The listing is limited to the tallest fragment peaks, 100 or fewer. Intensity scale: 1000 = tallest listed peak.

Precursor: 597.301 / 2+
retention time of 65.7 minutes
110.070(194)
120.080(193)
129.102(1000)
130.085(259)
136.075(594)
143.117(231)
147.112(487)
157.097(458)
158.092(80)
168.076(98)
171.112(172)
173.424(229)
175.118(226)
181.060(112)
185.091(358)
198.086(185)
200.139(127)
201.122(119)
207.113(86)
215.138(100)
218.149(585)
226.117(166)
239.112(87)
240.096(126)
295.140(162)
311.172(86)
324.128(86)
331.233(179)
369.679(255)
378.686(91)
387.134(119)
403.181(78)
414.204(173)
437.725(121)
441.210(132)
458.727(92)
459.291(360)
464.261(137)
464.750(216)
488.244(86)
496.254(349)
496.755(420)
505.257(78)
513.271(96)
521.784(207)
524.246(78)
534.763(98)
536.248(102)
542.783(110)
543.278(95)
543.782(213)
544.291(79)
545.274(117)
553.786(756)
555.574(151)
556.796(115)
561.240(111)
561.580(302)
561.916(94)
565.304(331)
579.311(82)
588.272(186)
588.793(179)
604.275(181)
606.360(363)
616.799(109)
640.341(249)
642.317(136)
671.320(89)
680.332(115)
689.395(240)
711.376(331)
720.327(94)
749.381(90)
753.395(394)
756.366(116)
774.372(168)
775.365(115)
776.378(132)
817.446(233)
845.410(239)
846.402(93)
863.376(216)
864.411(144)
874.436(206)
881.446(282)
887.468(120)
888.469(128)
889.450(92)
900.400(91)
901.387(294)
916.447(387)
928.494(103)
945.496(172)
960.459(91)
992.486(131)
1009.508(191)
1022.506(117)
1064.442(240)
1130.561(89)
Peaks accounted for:
mz,ion
147.112,y1
218.149,y2
331.233,y3
459.291,y5
606.360,y6
753.395,y7
881.446,y8
1009.508,y9
505.257,y9++
553.786,y10++
185.091,b2
441.210,b4
863.376,b8
129.102,y1-H2O
130.085,y1-NH3
200.139,y2-H2O
201.122,y2-NH3
689.395,y7-CH4SO
992.486,y9-NH3
521.784,y10-CH4SO++
545.274,y10-NH3++
295.140,b3-H2O
524.246,b5-CH4SO
157.097,a2
565.304,precursor-CH4SO++
588.793,precursor-NH3++
120.080,immonium F
Candidates, best first:
1) SPQQM[+15.9949]FGAIAK: confident
Modifications: oxidation on M5; Formula: C52H84N14O16S; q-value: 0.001; Neutral mass: 1192.587 Da; Order not fixed by the main ion series: G7-A8

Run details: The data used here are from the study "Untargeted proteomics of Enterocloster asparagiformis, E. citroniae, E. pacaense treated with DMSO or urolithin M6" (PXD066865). Cleavage enzyme: trypsin. The instrument used was Orbitrap Fusion.